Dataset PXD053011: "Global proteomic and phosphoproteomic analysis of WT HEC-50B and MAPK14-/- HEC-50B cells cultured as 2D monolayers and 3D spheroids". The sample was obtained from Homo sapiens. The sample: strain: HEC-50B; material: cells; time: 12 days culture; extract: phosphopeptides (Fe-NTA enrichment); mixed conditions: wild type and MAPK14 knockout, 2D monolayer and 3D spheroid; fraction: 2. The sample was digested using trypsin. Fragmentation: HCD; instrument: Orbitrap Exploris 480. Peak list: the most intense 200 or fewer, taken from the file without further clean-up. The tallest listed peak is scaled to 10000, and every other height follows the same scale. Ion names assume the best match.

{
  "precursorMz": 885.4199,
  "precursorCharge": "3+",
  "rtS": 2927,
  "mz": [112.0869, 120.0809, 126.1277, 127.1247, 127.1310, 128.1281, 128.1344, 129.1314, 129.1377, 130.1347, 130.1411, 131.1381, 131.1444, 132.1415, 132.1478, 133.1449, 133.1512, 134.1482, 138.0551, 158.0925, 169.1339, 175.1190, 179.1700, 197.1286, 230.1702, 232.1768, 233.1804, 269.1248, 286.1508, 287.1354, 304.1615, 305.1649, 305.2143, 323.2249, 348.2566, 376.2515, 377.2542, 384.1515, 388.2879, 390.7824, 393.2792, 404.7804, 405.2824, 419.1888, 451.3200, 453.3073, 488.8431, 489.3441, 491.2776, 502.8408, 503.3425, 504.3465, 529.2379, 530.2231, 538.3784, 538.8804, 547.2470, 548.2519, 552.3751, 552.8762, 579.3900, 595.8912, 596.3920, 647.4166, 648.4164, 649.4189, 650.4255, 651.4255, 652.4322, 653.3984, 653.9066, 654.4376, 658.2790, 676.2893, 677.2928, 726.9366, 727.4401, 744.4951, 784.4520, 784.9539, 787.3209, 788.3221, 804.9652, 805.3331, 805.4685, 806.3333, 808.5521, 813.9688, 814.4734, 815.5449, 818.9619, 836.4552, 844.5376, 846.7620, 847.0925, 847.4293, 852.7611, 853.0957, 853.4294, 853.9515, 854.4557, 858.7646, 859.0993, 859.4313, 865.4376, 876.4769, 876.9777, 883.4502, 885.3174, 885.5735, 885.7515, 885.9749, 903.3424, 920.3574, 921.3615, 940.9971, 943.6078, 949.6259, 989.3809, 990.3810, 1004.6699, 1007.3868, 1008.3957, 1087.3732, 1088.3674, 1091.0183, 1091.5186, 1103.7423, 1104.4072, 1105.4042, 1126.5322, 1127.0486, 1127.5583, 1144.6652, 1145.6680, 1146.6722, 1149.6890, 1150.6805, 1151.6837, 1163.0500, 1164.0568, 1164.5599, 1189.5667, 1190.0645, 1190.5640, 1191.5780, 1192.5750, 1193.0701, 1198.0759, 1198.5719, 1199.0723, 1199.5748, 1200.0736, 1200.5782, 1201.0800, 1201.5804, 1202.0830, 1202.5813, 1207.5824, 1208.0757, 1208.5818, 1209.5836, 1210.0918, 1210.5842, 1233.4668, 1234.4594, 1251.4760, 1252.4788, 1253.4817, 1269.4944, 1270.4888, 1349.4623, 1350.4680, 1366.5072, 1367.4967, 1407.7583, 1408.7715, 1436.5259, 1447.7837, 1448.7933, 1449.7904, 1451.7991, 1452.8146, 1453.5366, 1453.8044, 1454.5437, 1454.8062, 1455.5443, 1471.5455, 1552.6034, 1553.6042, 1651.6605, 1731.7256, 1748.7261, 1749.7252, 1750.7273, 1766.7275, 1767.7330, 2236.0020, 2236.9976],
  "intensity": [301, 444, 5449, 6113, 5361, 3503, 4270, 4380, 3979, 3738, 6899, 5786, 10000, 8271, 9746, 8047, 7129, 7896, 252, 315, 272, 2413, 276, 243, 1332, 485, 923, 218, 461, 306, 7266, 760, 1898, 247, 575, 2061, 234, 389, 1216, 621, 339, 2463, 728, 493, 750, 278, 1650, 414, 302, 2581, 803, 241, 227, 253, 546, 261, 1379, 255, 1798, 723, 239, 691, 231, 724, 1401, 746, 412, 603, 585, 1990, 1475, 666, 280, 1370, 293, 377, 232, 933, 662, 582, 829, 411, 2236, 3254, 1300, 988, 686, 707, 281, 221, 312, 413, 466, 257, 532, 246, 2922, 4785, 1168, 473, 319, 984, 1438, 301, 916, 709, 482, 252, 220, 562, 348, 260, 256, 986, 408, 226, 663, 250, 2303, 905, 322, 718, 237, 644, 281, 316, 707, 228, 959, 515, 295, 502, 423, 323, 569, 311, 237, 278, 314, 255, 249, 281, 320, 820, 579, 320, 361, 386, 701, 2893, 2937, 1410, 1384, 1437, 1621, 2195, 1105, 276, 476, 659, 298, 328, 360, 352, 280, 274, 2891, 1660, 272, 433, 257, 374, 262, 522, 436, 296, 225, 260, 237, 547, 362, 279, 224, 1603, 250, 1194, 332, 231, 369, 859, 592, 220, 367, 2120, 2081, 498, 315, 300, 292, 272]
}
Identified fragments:
112.0869 → imm R-NH3
120.0809 → imm F
126.1277 → reporter
127.1247 → reporter
127.1310 → reporter
128.1281 → reporter
128.1344 → reporter
129.1314 → reporter
129.1377 → reporter
130.1347 → reporter
130.1411 → reporter
131.1381 → reporter
131.1444 → reporter
132.1415 → reporter
132.1478 → reporter
133.1449 → reporter
133.1512 → reporter
134.1482 → reporter
158.0925 → y1-NH3
169.1339 → internal-PV-CO
175.1190 → y1
197.1286 → internal-PV
286.1508 → y2-H2O
287.1354 → y2-NH3
304.1615 → y2
305.1649 → y2 iso1
305.2143 → cleaved tag
348.2566 → a1
376.2515 → b1
377.2542 → b1 iso1
404.7804 → b2²⁺
405.2824 → b2²⁺ iso1
419.1888 → y3
453.3073 → b3²⁺
502.8408 → b4²⁺
503.3425 → b4²⁺ iso1
529.2379 → y4-H2O
530.2231 → y4-NH3
547.2470 → y4
548.2519 → y4 iso1
552.3751 → b5²⁺
552.8762 → b5²⁺ iso1
595.8912 → b6²⁺
596.3920 → b6²⁺ iso1
653.3984 → b7²⁺
658.2790 → y5-H2O
676.2893 → y5
677.2928 → y5 iso1
726.9366 → b8²⁺
727.4401 → b8²⁺ iso1
784.4520 → b9²⁺
784.9539 → b9²⁺ iso1
787.3209 → y6-H2O
788.3221 → y6-H2O iso1
805.3331 → y6
806.3333 → y6 iso1
808.5521 → b2
818.9619 → b10-H3PO4²⁺
852.7611 → precursor-H3PO4³⁺
853.0957 → precursor-H3PO4³⁺ iso1
853.4294 → precursor-H3PO4³⁺ iso2
876.4769 → b11-H3PO4²⁺
876.9777 → b11-H3PO4²⁺ iso1
920.3574 → y7
921.3615 → y7 iso1
940.9971 → b12-H3PO4²⁺
989.3809 → y8-H3PO4
990.3810 → y8-H3PO4 iso1
1004.6699 → b4
1091.0183 → y16-H3PO4²⁺
1091.5186 → y16-H3PO4²⁺ iso1
1103.7423 → b5
1104.4072 → y9-H3PO4
1105.4042 → y9-H3PO4 iso1
1251.4760 → y10-H3PO4
1252.4788 → y10-H3PO4 iso1
1253.4817 → y10-H3PO4 iso2
1349.4623 → y10
1350.4680 → y10 iso1
1366.5072 → y11-H3PO4
1453.5366 → y12-H3PO4
1454.5437 → y12-H3PO4 iso1
1455.5443 → y12-H3PO4 iso2
1552.6034 → y13-H3PO4
1553.6042 → y13-H3PO4 iso1
1651.6605 → y14-H3PO4
1748.7261 → y15-H3PO4
1749.7252 → y15-H3PO4 iso1
1750.7273 → y15-H3PO4 iso2
Hits:
1. (tmtpro)-AK(tmtpro)PVVSDFDS(ph)DEEQDER [near certain, 99%]
Modified residues: a TMTpro tag on the N-terminus, a TMTpro tag on K2 and phosphorylation on S10 | Chemical formula: C97[13C]14H175N24[15N]4O44P | Mass error: -1.0 ppm | Intensity explained: 73% | Cleavages seen: 16 of 16